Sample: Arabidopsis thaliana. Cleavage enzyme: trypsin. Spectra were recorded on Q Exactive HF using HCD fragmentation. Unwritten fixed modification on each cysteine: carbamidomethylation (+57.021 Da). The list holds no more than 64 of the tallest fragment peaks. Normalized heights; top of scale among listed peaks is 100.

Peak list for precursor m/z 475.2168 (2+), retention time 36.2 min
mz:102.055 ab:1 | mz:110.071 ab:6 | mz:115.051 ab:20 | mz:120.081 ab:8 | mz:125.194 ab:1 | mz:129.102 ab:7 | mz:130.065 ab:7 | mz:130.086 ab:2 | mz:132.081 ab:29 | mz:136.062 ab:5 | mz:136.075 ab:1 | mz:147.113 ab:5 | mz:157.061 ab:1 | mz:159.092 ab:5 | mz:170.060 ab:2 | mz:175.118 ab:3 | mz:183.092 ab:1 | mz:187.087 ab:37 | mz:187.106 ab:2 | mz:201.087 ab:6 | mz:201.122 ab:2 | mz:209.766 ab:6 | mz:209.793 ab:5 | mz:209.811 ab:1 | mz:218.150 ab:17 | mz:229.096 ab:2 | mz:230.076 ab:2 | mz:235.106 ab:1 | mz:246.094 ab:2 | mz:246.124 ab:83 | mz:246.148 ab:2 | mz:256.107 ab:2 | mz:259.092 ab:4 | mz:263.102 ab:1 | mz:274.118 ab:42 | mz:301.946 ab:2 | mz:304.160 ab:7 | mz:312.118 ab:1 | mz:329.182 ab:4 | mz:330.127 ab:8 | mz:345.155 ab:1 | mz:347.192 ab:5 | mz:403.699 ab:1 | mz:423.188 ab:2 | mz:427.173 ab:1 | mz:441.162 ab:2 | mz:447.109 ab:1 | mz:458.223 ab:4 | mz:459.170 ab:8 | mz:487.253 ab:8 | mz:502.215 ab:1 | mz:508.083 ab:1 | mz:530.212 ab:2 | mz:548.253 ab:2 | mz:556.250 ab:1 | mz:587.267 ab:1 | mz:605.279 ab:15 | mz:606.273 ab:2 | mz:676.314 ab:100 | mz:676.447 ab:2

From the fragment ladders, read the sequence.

For precursor m/z 475.2168 and charge 2+: neutral mass 948.419 Da.

Reading from the C-terminal end, the y series starts at water plus a proton (19.018):
y1 147.113: +128.095 = K
y2 218.150: +71.037 = A
y3 347.192: +129.042 = E
y5 605.279: +258.087 = a mass that would fit E + E
y6 676.314: +71.035 = A
Spacing between the final y ion and MH+: 273.11 = tentatively C(+57.02) + L/I, or S + W, order unknown

b series, reading in from the N-terminus, initial value a proton (1.007):
b2 274.118: +273.111 = tentatively C(+57.02) + L/I, or S + W, order unknown
b3 345.155: +71.037 = A

Together the steps give [273.111 Da]A[258.087 Da]EAK, with each open stretch written as its mass.

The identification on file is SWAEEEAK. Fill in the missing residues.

273.111: SW, 273.111 by calculation
258.087: EE, 258.085 by calculation
The whole peptide comes to 948.419 Da, against 948.419 measured.

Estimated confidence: 99%
Fragment assignments:
147.113: y1
218.150: y2
347.192: y3
605.279: y5
676.314: y6
274.118: b2
345.155: b3
129.102: y1-H2O
130.086: y1-NH3
201.122: y2-NH3
329.182: y3-H2O
458.223: y4-H2O
587.267: y5-H2O
423.188: y7-NH3++
256.107: b2-H2O
246.124: a2
201.087: internal-AE
259.092: internal-EE
312.118: internal-AEE-H2O
330.127: internal-AEE
459.170: internal-AEEE
102.055: immonium E
159.092: immonium W